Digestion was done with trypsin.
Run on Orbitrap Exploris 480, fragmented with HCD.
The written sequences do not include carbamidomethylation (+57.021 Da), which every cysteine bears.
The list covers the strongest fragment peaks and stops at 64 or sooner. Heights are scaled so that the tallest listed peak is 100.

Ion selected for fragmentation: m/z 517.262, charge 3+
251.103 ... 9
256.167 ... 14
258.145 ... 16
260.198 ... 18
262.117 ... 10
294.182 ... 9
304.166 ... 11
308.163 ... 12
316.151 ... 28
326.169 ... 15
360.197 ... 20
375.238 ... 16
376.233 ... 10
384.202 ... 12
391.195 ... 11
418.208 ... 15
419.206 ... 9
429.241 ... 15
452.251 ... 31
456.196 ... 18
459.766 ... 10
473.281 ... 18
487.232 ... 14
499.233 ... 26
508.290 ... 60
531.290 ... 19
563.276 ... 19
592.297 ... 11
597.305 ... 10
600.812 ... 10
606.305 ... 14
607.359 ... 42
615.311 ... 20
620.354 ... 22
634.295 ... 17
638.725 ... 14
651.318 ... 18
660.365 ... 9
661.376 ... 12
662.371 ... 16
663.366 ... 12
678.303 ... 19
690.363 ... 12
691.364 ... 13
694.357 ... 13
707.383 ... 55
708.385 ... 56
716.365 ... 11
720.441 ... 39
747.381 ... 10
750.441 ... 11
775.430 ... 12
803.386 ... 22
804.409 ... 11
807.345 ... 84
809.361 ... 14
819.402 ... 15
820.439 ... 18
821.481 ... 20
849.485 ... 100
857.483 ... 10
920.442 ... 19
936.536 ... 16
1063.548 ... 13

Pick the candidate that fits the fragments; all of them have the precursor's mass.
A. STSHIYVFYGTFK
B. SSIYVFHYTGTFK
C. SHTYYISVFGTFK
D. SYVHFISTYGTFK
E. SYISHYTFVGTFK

D

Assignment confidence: 99%
Labelled peaks:
| m/z | ion |
|---|---|
| 251.10 | b2 |
| 294.18 | y2 |
| 308.16 | y5++ |
| 452.25 | y4 |
| 487.23 | b4 |
| 592.30 | y10-NH3++ |
| 597.31 | y5-H2O |
| 600.81 | y10++ |
| 606.31 | a5 |
| 615.31 | y5 |
| 634.30 | b5 |
| 716.37 | y6 |
| 747.38 | b6 |
| 803.39 | y7 |
| 1063.55 | y9 |